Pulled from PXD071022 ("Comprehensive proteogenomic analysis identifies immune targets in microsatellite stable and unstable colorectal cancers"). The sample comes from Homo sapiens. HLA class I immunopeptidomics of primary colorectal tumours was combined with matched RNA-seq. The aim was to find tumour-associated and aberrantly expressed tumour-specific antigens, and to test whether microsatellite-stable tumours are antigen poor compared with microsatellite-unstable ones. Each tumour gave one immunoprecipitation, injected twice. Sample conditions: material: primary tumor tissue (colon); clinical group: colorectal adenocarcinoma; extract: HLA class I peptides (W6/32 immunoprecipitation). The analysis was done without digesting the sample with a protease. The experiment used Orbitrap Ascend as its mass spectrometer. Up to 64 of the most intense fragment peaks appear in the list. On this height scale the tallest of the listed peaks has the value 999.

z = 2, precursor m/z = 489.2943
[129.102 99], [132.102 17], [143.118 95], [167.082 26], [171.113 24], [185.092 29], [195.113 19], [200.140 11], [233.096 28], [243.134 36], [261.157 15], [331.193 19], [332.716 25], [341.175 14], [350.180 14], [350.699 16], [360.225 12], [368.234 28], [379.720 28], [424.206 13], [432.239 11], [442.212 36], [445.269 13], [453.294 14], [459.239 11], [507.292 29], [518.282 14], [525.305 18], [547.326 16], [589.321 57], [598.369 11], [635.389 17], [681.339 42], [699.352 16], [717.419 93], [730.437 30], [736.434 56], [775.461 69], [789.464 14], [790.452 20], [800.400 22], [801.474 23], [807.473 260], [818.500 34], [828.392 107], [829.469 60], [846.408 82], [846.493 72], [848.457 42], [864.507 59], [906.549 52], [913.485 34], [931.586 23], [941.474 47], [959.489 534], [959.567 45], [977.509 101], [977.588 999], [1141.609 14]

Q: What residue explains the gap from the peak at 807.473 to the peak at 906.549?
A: They sit 99.076 apart, and that matches valine (V) (residue mass 99.068).

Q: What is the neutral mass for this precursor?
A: First m/z − 1.00728, then × 2: 976.574 Da.

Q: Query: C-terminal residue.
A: It is lysine (K).

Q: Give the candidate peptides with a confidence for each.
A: AVATKFVNK (prob. 99%)

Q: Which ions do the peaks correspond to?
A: 129.10 = y1-H2O | 143.12 = a2 | 171.11 = b2 | 261.16 = y2 | 360.23 = y3 | 507.29 = y4 | 635.39 = y5 | 736.43 = y6 | 789.46 = y7-H2O | 790.45 = y7-NH3 | 807.47 = y7 | 906.55 = y8
Apparently also in the isolation window: APRKPPQAL, 2+, precursor 489.30. Ions: 132.10 = y1 | 453.29 = b4 | 525.31 = y5 | 775.46 = b7 | 846.49 = b8